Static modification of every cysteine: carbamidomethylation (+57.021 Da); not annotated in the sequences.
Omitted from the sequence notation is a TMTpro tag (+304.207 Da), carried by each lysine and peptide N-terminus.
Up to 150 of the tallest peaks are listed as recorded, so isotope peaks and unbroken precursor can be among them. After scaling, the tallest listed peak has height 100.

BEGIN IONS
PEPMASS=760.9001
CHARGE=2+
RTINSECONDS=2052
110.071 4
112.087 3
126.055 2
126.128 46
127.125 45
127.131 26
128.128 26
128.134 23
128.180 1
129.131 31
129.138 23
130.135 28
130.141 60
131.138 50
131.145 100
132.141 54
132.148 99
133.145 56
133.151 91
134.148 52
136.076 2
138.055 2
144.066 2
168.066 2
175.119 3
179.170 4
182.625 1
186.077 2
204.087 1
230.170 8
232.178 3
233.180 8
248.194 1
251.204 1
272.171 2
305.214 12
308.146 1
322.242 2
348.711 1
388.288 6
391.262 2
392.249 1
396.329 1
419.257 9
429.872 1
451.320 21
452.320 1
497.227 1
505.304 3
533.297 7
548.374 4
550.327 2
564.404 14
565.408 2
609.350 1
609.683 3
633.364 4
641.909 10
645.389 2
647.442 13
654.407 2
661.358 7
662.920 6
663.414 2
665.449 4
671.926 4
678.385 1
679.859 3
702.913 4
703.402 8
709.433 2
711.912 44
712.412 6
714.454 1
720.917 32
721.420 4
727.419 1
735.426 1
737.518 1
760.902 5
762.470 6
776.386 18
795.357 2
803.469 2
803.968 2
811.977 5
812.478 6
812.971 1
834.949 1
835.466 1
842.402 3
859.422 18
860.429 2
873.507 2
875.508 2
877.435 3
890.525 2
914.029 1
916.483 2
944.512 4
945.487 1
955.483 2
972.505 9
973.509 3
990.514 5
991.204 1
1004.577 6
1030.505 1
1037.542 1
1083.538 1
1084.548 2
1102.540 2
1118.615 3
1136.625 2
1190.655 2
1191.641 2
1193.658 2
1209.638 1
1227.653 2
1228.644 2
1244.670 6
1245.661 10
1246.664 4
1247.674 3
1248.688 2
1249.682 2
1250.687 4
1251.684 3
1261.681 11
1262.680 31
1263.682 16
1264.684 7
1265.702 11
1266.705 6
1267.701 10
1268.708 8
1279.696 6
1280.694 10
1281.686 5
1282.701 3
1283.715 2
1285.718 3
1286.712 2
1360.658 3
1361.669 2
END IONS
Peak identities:
126.13,reporter
127.13,reporter
127.13,reporter
128.13,reporter
128.13,reporter
129.13,reporter
129.14,reporter
130.14,reporter
130.14,reporter
131.14,reporter
131.15,reporter
132.14,reporter
132.15,reporter
133.15,reporter
133.15,reporter
134.15,reporter
305.21,intact tag
391.26,a1
419.26,b1
451.32,y1
452.32,y1 13C
505.30,a2
533.30,b2
564.40,y2
565.41,y2 13C
633.36,a3
647.44,y3-H3PO4
661.36,b3
711.91,parent-H3PO4 2+
712.41,parent-H3PO4 2+ 13C
760.90,parent 2+
776.39,b4
859.42,b5-H3PO4
860.43,b5-H3PO4 13C
890.53,y5-H3PO4
972.51,b6-H3PO4
973.51,b6-H3PO4 13C
1004.58,y6-H3PO4
1102.54,y6
Peptide candidates:
* NNQDT(ph)LK	99%
Chemical formula: C49[13C]14H108N13[15N]4O23P; Error: -2.4 ppm; Matched intensity: 71%; Bonds covered: 6 of 6; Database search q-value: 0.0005; Observed mass: 1519.786 Da; Order taken from the database: none

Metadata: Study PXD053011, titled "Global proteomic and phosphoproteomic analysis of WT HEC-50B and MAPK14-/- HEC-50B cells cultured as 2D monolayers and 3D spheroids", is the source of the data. Source organism: Homo sapiens. Sample conditions: strain: HEC-50B; material: cells; time: 12 days culture; extract: phosphopeptides (Fe-NTA enrichment); mixed conditions: wild type and MAPK14 knockout, 2D monolayer and 3D spheroid; fraction: 1. Enzymatic digestion was performed using trypsin. Acquisition: HCD on Orbitrap Exploris 480.